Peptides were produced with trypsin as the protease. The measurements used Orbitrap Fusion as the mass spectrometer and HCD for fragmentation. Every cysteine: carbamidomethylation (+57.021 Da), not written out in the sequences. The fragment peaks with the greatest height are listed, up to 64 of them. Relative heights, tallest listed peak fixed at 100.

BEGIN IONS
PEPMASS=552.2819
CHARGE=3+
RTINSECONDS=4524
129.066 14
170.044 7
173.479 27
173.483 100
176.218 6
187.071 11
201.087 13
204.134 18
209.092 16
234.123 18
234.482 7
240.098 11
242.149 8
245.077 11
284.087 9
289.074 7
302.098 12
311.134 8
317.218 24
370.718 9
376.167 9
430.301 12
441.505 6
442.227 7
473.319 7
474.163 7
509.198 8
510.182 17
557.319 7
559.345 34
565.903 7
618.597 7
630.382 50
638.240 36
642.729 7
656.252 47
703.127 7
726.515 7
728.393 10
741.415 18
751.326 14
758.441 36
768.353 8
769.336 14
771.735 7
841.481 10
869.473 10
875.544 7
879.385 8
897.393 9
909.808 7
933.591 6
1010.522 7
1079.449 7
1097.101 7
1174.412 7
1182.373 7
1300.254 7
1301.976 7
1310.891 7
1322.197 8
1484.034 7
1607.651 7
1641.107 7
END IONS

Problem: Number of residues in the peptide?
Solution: Its length is 15 residues.

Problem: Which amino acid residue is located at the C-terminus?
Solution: Lysine (K).

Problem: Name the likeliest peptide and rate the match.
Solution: QPGEDELQQAEILGK (prob. 99%)

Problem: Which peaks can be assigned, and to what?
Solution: 187.071 [int GE], 201.087 [int AE], 204.134 [y2], 209.092 [b2-NH3], 242.149 [int LQ], 245.077 [int ED], 284.087 [int GED-H2O], 302.098 [int GED], 317.218 [y3], 370.718 [y7-H2O++], 430.301 [y4], 442.227 [int QAEI], 509.198 [b5-H2O], 510.182 [b5-NH3], 559.345 [y5], 630.382 [y6], 638.240 [b6-H2O], 656.252 [b6], 741.415 [y7-NH3], 751.326 [b7-H2O], 758.441 [y7], 769.336 [b7], 869.473 [y8-NH3], 879.385 [b8-H2O], 897.393 [b8]

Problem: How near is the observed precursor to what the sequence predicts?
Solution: m/z (calc) = 552.2809; error = +1.7 ppm.

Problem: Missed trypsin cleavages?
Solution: No.